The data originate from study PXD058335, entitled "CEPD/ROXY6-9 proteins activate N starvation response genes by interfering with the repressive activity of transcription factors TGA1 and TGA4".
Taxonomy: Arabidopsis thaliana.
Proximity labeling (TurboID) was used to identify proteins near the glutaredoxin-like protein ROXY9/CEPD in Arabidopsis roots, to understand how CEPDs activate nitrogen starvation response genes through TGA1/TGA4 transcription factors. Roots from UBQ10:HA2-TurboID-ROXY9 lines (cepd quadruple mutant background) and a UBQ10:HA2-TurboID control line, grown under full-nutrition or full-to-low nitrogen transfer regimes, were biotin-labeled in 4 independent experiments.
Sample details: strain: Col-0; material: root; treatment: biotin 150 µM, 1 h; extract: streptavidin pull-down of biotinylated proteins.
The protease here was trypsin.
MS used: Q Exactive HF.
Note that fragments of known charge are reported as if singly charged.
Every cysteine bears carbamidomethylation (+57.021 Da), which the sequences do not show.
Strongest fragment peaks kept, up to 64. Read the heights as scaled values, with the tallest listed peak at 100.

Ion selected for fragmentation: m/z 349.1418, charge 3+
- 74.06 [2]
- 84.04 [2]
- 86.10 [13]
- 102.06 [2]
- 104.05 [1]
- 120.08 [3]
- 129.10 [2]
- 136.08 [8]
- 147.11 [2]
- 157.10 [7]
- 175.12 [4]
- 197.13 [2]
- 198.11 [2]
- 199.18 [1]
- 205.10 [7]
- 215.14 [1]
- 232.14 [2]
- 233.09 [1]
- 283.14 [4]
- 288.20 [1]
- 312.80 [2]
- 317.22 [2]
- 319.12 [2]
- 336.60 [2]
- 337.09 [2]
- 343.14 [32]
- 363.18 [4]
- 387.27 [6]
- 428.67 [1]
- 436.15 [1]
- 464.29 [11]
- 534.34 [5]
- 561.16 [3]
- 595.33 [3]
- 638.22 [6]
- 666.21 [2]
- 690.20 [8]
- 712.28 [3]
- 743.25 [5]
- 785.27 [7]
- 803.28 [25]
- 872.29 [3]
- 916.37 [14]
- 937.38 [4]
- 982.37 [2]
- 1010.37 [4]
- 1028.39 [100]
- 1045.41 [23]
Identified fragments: 343.14 = precursor-H2O+++; 803.28 = y6; 1045.41 = precursor; 916.37 = y7; 86.10 = imm L/I; 690.20 = y5; 785.27 = y6-H2O; 363.18 = y3; 175.12 = y1; 232.14 = y2; 84.04 = imm E-H2O; 336.60 = y5-H2O++; 102.06 = a1; 337.09 = y5-NH3++; 215.14 = a2; 104.05 = imm M
Putative IDs:
#1 ELLECMGR, carrying a calcium ion in place of two protons (+37.947 Da) at an undetermined site - 90%
Neutral mass: 1044.404 Da